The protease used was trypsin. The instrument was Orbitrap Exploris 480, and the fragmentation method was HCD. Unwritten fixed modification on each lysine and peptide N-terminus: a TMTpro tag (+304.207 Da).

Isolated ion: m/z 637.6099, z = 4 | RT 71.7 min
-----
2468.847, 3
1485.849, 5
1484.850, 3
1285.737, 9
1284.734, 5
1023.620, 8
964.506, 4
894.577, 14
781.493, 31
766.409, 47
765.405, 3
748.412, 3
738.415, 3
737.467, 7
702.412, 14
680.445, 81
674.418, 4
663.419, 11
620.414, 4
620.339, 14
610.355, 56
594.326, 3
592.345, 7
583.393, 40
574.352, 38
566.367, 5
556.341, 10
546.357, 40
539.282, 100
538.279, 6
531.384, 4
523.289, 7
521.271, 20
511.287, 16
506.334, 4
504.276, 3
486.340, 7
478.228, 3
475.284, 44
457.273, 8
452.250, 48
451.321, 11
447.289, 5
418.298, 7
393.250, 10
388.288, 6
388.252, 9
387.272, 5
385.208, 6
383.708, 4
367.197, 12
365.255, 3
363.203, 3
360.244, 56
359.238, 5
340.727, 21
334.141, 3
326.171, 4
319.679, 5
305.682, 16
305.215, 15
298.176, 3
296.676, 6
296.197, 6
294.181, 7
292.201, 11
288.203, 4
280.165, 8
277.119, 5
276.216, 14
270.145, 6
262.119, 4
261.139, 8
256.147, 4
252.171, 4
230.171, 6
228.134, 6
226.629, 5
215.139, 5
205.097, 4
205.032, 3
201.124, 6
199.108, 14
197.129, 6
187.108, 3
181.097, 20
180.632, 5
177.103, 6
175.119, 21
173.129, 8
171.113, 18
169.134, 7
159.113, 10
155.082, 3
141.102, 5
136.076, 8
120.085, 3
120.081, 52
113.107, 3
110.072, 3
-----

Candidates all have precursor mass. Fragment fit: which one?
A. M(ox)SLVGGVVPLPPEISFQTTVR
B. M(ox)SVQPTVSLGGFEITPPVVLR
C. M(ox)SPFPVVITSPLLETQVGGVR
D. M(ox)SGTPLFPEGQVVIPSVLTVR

It is B, M(ox)SVQPTVSLGGFEITPPVVLR.

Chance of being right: 0.99
Fragment assignments: 175.119 is y(1)+, 288.203 is y(2)+, 387.272 is y(3)+, 486.340 is y(4)+, 583.393 is y(5)+, 292.201 is y(5)++, 680.445 is y(6)+, 340.727 is y(6)++, 781.493 is y(7)+, 894.577 is y(8)+, 1023.620 is y(9)+, 1284.734 is y(12)+, 1484.850 is y(14)+, 452.250 is b(1)+, 539.282 is b(2)+, 766.409 is b(4)+, 964.506 is b(6)+, 566.367 is y(5)-NH3+, 663.419 is y(6)-NH3+, 475.284 is b(2)-CH4SO+, 521.271 is b(2)-H2O+, 574.352 is b(3)-CH4SO+, 620.339 is b(3)-H2O+, 702.412 is b(4)-CH4SO+, 511.287 is a(2)+, 610.355 is a(3)+, 738.415 is a(4)+, 159.113 is internal-SV-CO, 169.134 is internal-PV-CO, 171.113 is internal-LG, 173.129 is internal-TV-CO, 177.103 is internal-GF-CO, 181.097 is internal-PT-H2O, 187.108 is internal-SV, 197.129 is internal-PV, 199.108 is internal-PT, 201.124 is internal-TV, 205.097 is internal-GF, 215.139 is internal-IT, 228.134 is internal-VQ, 262.119 is internal-GGF, 277.119 is internal-FE, 280.165 is internal-PTV-H2O, 294.181 is internal-PPV, 296.197 is internal-PVV, 298.176 is internal-PTV, 334.141 is internal-GFE, 385.208 is internal-PTVS, 393.250 is internal-PPVV, 506.334 is internal-PPVVL, 120.081 is F immonium, 305.215 is cleaved tag, 1285.737 is y(12)+ isotope, 1485.849 is y(14)+ isotope